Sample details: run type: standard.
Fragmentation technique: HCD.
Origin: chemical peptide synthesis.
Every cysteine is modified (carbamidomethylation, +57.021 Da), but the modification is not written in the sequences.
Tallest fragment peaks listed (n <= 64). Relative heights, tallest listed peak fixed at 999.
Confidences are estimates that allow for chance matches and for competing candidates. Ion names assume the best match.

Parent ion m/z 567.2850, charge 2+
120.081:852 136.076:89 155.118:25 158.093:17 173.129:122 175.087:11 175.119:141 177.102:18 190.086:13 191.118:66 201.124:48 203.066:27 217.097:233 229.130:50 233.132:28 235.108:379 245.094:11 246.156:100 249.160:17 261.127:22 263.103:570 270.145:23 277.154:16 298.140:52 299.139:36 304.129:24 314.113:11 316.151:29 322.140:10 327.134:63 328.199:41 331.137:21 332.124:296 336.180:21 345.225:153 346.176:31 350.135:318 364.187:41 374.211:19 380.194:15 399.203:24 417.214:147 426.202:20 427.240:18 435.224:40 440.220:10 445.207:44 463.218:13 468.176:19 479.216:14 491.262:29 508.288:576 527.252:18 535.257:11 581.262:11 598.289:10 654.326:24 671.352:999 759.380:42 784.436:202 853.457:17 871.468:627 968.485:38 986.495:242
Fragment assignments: y1 at 175.119, y2 at 246.156, y3 at 345.225, y4 at 508.288, y5 at 671.352, y5++ at 336.180, y6 at 784.436, y7 at 871.468, y8 at 986.495, b2 at 263.103, b3 at 350.135, b4 at 463.218, y1-NH3 at 158.093, y2-NH3 at 229.130, y3-NH3 at 328.199, y4-NH3 at 491.262, y5-NH3 at 654.326, y7-H2O at 853.457, y8-H2O at 968.485, b2-H2O at 245.094, b3-H2O at 332.124, b4-H2O at 445.207, a2 at 235.108, a3 at 322.140, a4 at 435.224, SL-CO internal at 173.129, SL internal at 201.124, DS internal at 203.066, LY-CO internal at 249.160, LY internal at 277.154, DSL-H2O internal at 298.140, YY-CO internal at 299.139, DSL internal at 316.151, YY internal at 327.134, SLY-H2O internal at 346.176, SLY internal at 364.187, YYV internal at 426.202, LYY internal at 440.220, DSLY internal at 479.216, SLYY internal at 527.252, imm. F at 120.081, imm. Y at 136.076
Candidate peptides:
  FDSLYYVAR (99%)
Calculated monoisotopic mass: 1132.5553 Da
Error: +0.1 ppm
Backbone bonds with an ion: 8 of 8